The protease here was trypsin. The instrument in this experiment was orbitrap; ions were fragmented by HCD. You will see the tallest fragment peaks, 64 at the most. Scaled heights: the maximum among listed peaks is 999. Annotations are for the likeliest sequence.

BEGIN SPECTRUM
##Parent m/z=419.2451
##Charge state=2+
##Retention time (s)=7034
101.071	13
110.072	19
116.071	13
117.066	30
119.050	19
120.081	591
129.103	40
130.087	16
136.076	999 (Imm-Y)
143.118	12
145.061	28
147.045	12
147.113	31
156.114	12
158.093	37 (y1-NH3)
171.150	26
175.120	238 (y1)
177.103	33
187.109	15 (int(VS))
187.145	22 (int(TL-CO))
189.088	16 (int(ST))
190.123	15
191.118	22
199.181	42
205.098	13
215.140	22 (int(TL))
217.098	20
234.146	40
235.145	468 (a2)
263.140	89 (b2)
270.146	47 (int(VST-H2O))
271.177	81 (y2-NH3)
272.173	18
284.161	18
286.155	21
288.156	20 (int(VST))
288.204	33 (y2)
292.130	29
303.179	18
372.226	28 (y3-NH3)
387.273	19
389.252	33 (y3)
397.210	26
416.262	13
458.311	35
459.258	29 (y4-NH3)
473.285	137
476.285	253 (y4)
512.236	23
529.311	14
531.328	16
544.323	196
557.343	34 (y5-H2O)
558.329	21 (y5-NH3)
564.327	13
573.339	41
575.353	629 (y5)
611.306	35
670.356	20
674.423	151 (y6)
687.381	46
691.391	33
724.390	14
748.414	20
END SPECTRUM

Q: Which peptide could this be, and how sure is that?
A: YVVSTLR
Assignment confidence: high
Could also be: none found

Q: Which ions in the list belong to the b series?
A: b2.